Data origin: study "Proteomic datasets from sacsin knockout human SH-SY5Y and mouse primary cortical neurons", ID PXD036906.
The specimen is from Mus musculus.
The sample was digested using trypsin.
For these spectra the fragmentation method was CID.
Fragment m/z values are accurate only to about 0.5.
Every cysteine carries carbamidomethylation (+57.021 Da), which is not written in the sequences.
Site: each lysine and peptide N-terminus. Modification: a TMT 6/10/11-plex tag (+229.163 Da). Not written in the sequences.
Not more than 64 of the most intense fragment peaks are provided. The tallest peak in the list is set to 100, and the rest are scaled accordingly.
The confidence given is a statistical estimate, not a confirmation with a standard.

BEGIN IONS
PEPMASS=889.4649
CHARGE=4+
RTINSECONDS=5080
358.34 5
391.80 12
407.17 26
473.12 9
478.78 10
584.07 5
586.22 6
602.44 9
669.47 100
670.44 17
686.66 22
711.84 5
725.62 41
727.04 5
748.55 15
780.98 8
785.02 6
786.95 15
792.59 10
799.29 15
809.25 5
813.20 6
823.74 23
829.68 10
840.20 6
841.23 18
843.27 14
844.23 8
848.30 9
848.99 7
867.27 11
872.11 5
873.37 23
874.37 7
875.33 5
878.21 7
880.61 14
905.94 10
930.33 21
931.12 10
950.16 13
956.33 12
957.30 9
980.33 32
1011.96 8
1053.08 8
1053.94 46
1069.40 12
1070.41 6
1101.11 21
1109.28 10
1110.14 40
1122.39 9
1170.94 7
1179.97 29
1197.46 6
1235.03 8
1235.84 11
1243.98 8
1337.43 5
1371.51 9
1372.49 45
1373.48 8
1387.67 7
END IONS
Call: SALTIQLIQN[Deamidated]HFVDEYDPTIEDSYRK [strong] / SALTIQLIQ[Deamidated]NHFVDEYDPTIEDSYRK [very weak]
The fragments leave the site open.
Modified residues: deamidation on N10
Theoretical neutral mass: 3553.8346 Da
Error: -1.2 ppm
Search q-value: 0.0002
Peak assignments, taking the likeliest candidate:
669.47,y9++
1053.94,y15++
725.62,b11++
980.33,y14++
1179.97,y17++
930.33,y13++
748.55,y16+++
843.27,b6
956.33,b7
1069.40,b8
391.80,y4++
867.27,y19+++
905.94,b14++
478.78,b7++
1109.28,b17++
957.30,b7 M+1
848.30,b13++
473.12,a3
1122.39,y7-NH3 or y16++
1243.98,y18++
844.23,b6 M+1
1070.41,b8 M+1
1197.46,b9
584.07,b4-H2O
1337.43,y9